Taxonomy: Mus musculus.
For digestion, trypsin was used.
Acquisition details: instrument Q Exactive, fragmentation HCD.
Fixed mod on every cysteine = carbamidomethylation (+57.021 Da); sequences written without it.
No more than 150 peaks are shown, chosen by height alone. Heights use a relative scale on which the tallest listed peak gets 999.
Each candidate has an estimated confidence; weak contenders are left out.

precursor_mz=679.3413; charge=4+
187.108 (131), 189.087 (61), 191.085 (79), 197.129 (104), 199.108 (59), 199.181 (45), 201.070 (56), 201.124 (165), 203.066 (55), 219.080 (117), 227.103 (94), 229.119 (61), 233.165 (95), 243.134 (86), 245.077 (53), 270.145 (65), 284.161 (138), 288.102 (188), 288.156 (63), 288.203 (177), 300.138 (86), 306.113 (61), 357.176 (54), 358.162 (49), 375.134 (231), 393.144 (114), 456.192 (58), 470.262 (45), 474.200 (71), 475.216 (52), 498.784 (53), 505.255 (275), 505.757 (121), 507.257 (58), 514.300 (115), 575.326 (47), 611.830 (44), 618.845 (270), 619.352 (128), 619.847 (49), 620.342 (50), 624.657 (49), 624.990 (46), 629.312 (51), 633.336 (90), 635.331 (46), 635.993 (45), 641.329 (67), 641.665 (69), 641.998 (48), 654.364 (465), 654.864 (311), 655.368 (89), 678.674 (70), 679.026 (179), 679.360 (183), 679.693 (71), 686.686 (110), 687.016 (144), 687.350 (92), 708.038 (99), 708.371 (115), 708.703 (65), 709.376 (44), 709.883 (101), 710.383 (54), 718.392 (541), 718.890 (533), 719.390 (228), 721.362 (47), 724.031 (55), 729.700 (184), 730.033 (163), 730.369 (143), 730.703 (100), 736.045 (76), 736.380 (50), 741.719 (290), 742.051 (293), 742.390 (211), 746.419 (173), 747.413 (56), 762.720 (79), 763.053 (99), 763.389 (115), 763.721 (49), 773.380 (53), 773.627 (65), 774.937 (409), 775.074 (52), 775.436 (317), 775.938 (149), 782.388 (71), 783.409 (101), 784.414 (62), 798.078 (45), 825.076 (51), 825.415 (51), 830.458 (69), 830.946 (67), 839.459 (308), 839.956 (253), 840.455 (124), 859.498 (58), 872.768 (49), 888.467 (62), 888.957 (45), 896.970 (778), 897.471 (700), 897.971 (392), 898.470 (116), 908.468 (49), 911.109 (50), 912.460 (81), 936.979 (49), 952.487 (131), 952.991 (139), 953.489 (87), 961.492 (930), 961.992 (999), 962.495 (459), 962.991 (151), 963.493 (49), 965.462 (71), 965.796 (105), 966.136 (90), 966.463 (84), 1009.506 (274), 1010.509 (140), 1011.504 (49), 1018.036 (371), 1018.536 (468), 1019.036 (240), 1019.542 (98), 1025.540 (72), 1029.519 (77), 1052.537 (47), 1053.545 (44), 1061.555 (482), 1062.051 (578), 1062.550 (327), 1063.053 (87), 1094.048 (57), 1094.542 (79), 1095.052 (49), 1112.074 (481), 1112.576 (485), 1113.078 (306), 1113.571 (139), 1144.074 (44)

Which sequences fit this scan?
SSMSVTSLEDELQASIQRTHPEIR [0.99]

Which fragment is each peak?
- int(SV), 187.11
- int(TS), 189.09
- int(SM-CO), 191.09
- int(PE-CO), 199.11
- int(SM-H2O), 201.07
- int(VT), 201.12
- int(SM), 219.08
- int(PE), 227.10
- int(LE), 243.13
- int(ED), 245.08
- int(SVT-H2O), 270.15
- b3-H2O+, 288.10
- int(SVT), 288.16
- y2+, 288.20
- b3+, 306.11
- int(LED), 358.16
- b4-H2O+, 375.13
- b4+, 393.14
- b5-H2O+, 474.20
- y4+, 514.30
- y9++, 575.33
- y10++, 618.85
- y10++ iso1, 619.35
- y16+++, 641.33
- y16+++ iso1, 641.67
- y16+++ iso2, 642.00
- y11++, 654.36
- y11++ iso1, 654.86
- y11++ iso2, 655.37
- y18+++, 708.04
- y18+++ iso1, 708.37
- y18+++ iso2, 708.70
- y12-NH3++, 709.88
- y12-NH3++ iso1, 710.38
- y12++, 718.39
- y12++ iso1, 718.89
- y12++ iso2, 719.39
- y19+++, 741.72
- y19+++ iso1, 742.05
- y19+++ iso2, 742.39
- y13++, 774.94
- y13++ iso1, 775.44
- y13++ iso2, 775.94
- y14-H2O++, 830.46
- y14-NH3++, 830.95
- y14++, 839.46
- y14++ iso1, 839.96
- y14++ iso2, 840.46
- y15++, 896.97
- y15++ iso1, 897.47
- y15++ iso2, 897.97
- y15++ iso3, 898.47
- y16-H2O++, 952.49
- y16-H2O++ iso1, 952.99
- y16-H2O++ iso2, 953.49
- y16++, 961.49
- y16++ iso1, 961.99
- y16++ iso2, 962.50
- y16++ iso3, 962.99
- y17++, 1018.04
- y17++ iso1, 1018.54
- y17++ iso2, 1019.04
- y17++ iso3, 1019.54
- y18-H2O++, 1052.54
- y18++, 1061.56
- y18++ iso1, 1062.05
- y18++ iso2, 1062.55
- y18++ iso3, 1063.05
- y19++, 1112.07
- y19++ iso1, 1112.58
- y19++ iso2, 1113.08
- y19++ iso3, 1113.57

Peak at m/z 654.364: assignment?
The ion at m/z 654.364 is y11++, corresponding to the last 11 residues (ASIQRTHPEIR), charge 2+.